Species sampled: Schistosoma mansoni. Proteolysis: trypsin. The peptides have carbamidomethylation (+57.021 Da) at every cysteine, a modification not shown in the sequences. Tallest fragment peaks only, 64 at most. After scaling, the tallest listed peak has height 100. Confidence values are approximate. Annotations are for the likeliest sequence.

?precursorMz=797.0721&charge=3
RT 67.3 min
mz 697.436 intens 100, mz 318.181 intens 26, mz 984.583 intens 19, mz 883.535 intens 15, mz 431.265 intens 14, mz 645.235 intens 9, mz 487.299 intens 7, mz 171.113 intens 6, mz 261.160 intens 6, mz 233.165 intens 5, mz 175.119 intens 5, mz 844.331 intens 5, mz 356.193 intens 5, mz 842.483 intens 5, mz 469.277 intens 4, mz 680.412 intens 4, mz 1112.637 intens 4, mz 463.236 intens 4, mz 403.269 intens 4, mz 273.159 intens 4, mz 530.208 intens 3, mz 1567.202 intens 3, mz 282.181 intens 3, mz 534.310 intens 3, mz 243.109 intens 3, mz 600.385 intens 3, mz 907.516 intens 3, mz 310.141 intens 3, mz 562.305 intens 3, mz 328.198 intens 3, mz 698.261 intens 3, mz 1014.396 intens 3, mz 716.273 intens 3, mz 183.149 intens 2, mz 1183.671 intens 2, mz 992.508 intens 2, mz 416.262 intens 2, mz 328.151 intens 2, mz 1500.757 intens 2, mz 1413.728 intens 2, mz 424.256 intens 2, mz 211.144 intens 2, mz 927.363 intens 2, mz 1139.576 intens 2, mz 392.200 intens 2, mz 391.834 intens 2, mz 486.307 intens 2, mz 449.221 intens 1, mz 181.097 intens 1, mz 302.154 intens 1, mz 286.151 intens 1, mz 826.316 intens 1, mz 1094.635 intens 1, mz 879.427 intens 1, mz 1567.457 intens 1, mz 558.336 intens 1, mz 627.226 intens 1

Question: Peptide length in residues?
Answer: 22 residues in total.

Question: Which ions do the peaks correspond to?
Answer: [(697.436, "y6"), (318.181, "b3"), (984.583, "y9"), (883.535, "y8"), (431.265, "b4"), (645.235, "int. PTESDD"), (487.299, "y4"), (171.113, "b2"), (261.160, "int. FL"), (233.165, "int. FL-CO"), (175.119, "y1"), (680.412, "y6-NH3"), (1112.637, "y10"), (403.269, "a4"), (530.208, "int. PTESD"), (282.181, "int. PLA"), (534.310, "a5"), (600.385, "y5"), (310.141, "int. PTE-H2O"), (562.305, "b5"), (183.149, "int. PL-CO"), (1183.671, "y11"), (416.262, "y3"), (328.151, "int. PTE"), (1500.757, "y14"), (1413.728, "y13"), (211.144, "int. PL"), (392.200, "int. FLM"), (286.151, "y2-NH3"), (1094.635, "y10-H2O")]

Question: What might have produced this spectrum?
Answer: AVFLMPTESDDAQTSVPLALQR, probability 0.99

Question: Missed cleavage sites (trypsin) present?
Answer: No site was missed.

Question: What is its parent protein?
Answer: Ubiquitin carboxyl-terminal hydrolase 7 (A0A3Q0KIU5), residues 275 to 296.

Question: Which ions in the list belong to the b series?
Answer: b2, b3, b4 and b5.

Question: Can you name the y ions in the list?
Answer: y1, y3, y4, y5, y6, y8, y9, y10, y11, y13 and y14.